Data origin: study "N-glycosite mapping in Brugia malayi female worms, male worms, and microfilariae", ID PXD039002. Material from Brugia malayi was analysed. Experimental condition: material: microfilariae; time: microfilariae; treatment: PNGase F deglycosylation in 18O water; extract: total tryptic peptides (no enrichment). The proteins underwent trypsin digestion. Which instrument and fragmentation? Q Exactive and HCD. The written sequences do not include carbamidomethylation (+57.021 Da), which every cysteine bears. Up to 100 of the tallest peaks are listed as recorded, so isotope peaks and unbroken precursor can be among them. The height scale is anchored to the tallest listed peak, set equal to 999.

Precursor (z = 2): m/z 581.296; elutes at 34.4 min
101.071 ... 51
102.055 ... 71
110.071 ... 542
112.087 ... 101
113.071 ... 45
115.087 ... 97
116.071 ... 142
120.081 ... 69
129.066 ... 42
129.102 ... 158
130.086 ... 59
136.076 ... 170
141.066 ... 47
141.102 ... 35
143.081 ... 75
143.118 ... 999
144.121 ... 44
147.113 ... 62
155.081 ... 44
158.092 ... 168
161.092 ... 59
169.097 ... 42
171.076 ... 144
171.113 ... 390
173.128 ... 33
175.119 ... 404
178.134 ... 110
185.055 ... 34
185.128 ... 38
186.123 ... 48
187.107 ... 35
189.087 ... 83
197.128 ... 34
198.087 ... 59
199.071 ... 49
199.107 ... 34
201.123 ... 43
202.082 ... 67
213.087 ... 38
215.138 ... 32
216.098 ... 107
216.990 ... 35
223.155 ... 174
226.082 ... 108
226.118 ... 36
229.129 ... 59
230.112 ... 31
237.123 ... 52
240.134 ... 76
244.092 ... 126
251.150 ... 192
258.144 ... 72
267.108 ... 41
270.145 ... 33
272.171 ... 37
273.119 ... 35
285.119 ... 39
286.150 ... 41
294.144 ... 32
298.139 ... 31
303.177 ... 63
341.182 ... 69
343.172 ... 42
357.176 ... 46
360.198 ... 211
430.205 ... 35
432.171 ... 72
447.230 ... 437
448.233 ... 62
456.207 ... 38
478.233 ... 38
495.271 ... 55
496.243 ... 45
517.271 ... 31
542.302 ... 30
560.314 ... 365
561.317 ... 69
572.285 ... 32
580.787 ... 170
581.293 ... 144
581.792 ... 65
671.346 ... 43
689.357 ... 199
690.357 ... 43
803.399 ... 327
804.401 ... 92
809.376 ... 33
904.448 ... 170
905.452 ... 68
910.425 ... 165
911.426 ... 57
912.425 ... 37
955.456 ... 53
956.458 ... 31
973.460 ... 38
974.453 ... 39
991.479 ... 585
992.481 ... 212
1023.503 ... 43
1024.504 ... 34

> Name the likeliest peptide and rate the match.
AVSTNELSGGAR - very strong

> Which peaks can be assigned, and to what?
101.07 (int(GA-CO)) | 102.06 (Imm-E) | 112.09 (Imm-R-NH3) | 129.07 (int(GA)) | 143.12 (a2) | 144.12 (a2 M+1) | 158.09 (y1-NH3) | 161.09 (int(ST-CO)) | 169.10 (int(VS-H2O)) | 171.08 (int(ST-H2O)) | 171.11 (b2) | 173.13 (int(LS-CO)) | 175.12 (y1) | 187.11 (int(VS)) | 189.09 (int(ST)) | 198.09 (int(TN-H2O)) | 201.12 (int(LS)) | 202.08 (int(SGG)) | 216.10 (int(TN)) | 226.08 (int(NE-H2O)) | 229.13 (y2-NH3) | 240.13 (b3-H2O) | 244.09 (int(NE)) | 258.14 (b3) | 273.12 (int(SGGA)) | 286.15 (y3-NH3) | 303.18 (y3) | 341.18 (b4-H2O) | 343.17 (y4-NH3) | 357.18 (int(NEL)) | 360.20 (y4) | 430.21 (y5-NH3) | 432.17 (int(STNE)) | 447.23 (y5) | 448.23 (y5 M+1) | 456.21 (b5-NH3) | 496.24 (y10^2+) | 542.30 (y6-H2O) | 560.31 (y6) | 561.32 (y6 M+1) | 572.29 (p-H2O^2+) | 581.29 (p^2+) | 581.79 (p^2+ M+1) | 671.35 (y7-H2O) | 689.36 (y7) | 690.36 (y7 M+1) | 803.40 (y8) | 804.40 (y8 M+1) | 904.45 (y9) | 905.45 (y9 M+1) | 973.46 (y10-H2O) | 974.45 (y10-NH3) | 991.48 (y10) | 992.48 (y10 M+1)

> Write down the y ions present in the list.
y1, y3, y4, y5, y6, y7, y8, y9 and y10.

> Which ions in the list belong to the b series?
b2 and b3.